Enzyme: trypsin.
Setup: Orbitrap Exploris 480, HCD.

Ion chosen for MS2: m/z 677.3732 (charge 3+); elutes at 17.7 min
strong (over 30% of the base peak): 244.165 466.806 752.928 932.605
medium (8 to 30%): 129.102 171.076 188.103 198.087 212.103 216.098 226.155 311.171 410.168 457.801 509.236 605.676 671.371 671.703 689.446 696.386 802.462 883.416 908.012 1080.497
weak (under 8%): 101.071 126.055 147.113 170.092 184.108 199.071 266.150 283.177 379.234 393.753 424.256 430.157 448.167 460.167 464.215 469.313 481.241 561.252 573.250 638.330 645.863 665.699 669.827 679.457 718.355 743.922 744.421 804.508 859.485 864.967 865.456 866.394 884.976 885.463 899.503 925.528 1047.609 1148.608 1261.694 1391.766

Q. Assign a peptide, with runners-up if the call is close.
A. QSPNVLTQDDPRPLPKPK
Certainty: very high

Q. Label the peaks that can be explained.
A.
mz,ion
101.071,a1
129.102,y1-H2O
147.113,y1
184.108,internal-PN-CO
188.103,a2
198.087,b2-H2O
199.071,b2-NH3
212.103,internal-PN
216.098,b2
226.155,y2-H2O
244.165,y2
311.171,internal-PNV
410.168,b4-NH3
424.256,internal-PNVL
460.167,internal-TQDD
466.806,y8²⁺
469.313,y4
509.236,b5-NH3
605.676,y16³⁺
645.863,y11²⁺
671.371,precursor-H2O³⁺
671.703,precursor-NH3³⁺
679.457,y6
689.446,internal-PRPLPK
696.386,y12²⁺
743.922,y13-H2O²⁺
744.421,y13-NH3²⁺
752.928,y13²⁺
802.462,y14²⁺
859.485,y15²⁺
884.976,b16-H2O²⁺
885.463,b16-NH3²⁺
899.503,y16-NH3²⁺
908.012,y16²⁺
932.605,y8
1080.497,b10-H2O
1391.766,y12